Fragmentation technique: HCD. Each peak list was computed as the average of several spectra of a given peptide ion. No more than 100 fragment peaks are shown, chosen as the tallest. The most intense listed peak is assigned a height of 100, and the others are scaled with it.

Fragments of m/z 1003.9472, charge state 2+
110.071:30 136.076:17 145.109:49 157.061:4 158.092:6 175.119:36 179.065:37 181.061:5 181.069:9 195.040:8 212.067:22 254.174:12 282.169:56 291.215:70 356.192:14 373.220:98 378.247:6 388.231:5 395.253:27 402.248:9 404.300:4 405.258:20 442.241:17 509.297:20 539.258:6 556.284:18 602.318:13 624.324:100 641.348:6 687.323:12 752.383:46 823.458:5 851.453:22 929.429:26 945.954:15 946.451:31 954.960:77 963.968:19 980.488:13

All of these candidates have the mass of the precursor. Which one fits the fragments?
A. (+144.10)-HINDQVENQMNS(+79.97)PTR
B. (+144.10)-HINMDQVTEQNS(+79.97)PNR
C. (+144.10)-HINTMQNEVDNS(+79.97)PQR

A fits best.

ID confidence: 0.99
Peak identities: b4 at 624.324, y3 at 373.220, precursor-H3PO4++ at 954.960, b1 at 282.169, cleaved tag at 145.109, b5 at 752.383, y1 at 175.119, imm(H) at 110.071, b2 at 395.253, y8-H3PO4 at 929.429, b6 at 851.453, b3 at 509.297, y5-H3PO4 at 556.284, y4-H3PO4 at 442.241, y3-NH3 at 356.192, b7 at 980.488, y6-H3PO4 at 687.323, a1 at 254.174, b8-NH3++ at 539.258, y1-NH3 at 158.092, a6 at 823.458